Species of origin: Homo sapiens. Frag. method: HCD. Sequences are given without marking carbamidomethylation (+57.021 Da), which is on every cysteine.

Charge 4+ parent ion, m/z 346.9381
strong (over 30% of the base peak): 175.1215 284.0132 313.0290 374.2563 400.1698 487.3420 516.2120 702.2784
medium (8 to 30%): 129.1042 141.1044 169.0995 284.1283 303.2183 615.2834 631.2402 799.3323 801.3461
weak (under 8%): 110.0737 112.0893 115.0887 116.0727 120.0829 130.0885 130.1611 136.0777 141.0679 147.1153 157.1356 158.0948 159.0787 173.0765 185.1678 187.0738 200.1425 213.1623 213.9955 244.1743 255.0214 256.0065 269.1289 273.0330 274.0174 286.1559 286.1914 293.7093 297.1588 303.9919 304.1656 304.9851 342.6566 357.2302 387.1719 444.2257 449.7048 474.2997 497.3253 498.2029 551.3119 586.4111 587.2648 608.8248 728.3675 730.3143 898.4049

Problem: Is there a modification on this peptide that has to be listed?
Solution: Modifications to report: none.

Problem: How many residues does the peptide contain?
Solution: The peptide has 12 residues.

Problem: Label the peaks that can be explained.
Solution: 112.0893 = imm. R-NH3; 141.1044 = a2; 158.0948 = y1-NH3; 159.0787 = int(AD-CO); 169.0995 = b2; 175.1215 = y1; 185.1678 = int(VL-CO); 187.0738 = int(AD); 200.1425 = int(AK); 213.1623 = int(VL); 244.1743 = y4++; 284.1283 = b3; 286.1559 = int(ER); 286.1914 = y2-NH3; 293.7093 = y5++; 303.2183 = y2; 342.6566 = b6++; 357.2302 = y3-NH3; 374.2563 = y3; 400.1698 = b7++; 449.7048 = b8++; 487.3420 = y4; 516.2120 = int(DERD); 551.3119 = y9++; 586.4111 = y5; 608.8248 = y10++; 799.3323 = b7; 898.4049 = b8

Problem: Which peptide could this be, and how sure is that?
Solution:
1. PADERDDVLAKR (0.99)

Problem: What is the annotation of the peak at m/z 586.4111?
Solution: At m/z 586.4111 the ion is y5, which denotes the last 5 residues (VLAKR), charge 1+.

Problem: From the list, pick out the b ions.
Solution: b2, b3, b6, b7 and b8.